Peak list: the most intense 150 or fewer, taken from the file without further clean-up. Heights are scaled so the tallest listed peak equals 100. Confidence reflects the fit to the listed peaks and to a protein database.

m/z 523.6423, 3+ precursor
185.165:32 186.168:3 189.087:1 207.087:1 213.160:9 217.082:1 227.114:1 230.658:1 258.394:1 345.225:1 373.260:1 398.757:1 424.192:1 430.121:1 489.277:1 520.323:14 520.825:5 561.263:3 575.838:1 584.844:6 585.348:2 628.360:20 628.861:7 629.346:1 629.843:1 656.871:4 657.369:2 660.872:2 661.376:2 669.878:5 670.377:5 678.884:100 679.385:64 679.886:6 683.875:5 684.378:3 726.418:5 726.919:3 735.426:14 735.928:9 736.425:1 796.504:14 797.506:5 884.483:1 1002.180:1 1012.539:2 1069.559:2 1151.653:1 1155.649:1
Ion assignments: [(185.17, "a2"), (186.17, "a2 13C"), (189.09, "int TS"), (213.16, "b2"), (217.08, "int SE"), (345.23, "y3"), (398.76, "y7²⁺"), (520.32, "y9²⁺"), (520.83, "y9²⁺ 13C"), (575.84, "y10-H2O²⁺"), (584.84, "y10²⁺"), (585.35, "y10²⁺ 13C"), (628.36, "y11²⁺"), (628.86, "y11²⁺ 13C"), (669.88, "y12-H2O²⁺"), (670.38, "y12-H2O²⁺ 13C"), (678.88, "y12²⁺"), (679.39, "y12²⁺ 13C"), (679.89, "y12²⁺ 13C2"), (726.42, "y13-H2O²⁺"), (726.92, "y13-H2O²⁺ 13C"), (735.43, "y13²⁺"), (735.93, "y13²⁺ 13C"), (736.43, "y13²⁺ 13C2"), (796.50, "y7"), (797.51, "y7 13C"), (1151.65, "y10-NH3")]
Plausible peptides:
1) VITSESRPLLQGLR (firm)
Modified residues: none | Monoisotopic mass: 1567.9046 Da | Precursor mass error: +0.3 ppm | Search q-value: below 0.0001 | Protein's organism: Chlorobaculum tepidum

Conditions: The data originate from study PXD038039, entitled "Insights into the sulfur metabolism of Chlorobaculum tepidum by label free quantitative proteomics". Source organism: Chlorobaculum tepidum TLS. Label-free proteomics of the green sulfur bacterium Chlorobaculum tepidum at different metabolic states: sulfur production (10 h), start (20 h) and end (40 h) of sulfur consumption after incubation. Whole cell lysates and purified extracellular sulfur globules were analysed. Recorded for this sample: material: whole cell lysate; time: 20 hours post incubation. Protease: trypsin. Fragmentation mode: HCD.